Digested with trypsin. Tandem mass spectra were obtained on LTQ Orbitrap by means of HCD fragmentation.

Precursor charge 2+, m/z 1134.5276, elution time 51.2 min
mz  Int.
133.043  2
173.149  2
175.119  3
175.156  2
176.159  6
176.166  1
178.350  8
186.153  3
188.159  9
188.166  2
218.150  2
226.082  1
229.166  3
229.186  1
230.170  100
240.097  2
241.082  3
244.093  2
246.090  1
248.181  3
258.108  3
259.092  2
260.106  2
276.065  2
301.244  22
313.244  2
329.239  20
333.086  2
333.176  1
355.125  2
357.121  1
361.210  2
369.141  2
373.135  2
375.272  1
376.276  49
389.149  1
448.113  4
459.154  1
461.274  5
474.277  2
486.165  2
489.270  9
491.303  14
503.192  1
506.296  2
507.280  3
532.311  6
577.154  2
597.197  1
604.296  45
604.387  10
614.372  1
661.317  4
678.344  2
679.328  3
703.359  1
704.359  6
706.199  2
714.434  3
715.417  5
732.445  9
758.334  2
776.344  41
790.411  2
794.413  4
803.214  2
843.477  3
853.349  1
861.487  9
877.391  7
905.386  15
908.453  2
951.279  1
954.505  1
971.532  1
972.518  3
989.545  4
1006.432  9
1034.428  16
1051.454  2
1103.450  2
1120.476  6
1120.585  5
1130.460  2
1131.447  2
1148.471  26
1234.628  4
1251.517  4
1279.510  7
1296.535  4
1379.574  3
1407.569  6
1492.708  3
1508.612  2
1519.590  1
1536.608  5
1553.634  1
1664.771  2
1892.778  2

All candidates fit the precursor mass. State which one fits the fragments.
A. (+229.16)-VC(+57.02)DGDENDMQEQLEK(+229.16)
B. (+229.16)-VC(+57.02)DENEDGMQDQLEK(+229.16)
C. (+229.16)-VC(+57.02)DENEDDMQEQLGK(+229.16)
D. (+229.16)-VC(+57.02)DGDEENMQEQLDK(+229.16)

Answer: D ((+229.16)-VC(+57.02)DGDEENMQEQLDK(+229.16)).

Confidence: high, 99%
Fragment matches: 230.170 tag ion; 376.276 y1; 604.296 b3; 776.344 b5; 1148.471 b8; 301.244 a1; 329.239 b1; 1034.428 b7; 905.386 b6; 491.303 y2; 604.387 y3; 489.270 b2; 732.445 y4; 1006.432 a7; 861.487 y5; 1279.510 b9; 877.391 a6; 1407.569 b10; 1120.476 a8; 715.417 y4-NH3; 1536.608 b11; 1120.585 y7; 461.274 a2; 1251.517 a9; 989.545 y6; 448.113 int. C(+57.02)DGD; 661.317 b4; 1234.628 y8; 1379.574 a10; 258.108 int. QE; 972.518 y6-NH3; 843.477 y5-H2O; 714.434 y4-H2O; 241.082 int. EE-H2O; 1492.708 y10; 1892.778 b14; 1130.460 b8-H2O; 1131.447 b8-NH3; 276.065 int. C(+57.02)D; 133.043 immonium C(cam); 355.125 int. EEN-H2O; 259.092 int. EE; 1508.612 a11; 758.334 b5-H2O; 244.093 int. EN; 474.277 y2-NH3; 333.086 int. C(+57.02)DG; 1664.771 y12; 240.097 int. QE-H2O; 260.106 int. MQ; 373.135 int. EEN; 971.532 y6-H2O; 1519.590 b11-NH3; 389.149 int. MQE; 503.192 int. ENMQ; 246.090 int. NM; 226.082 int. EN-H2O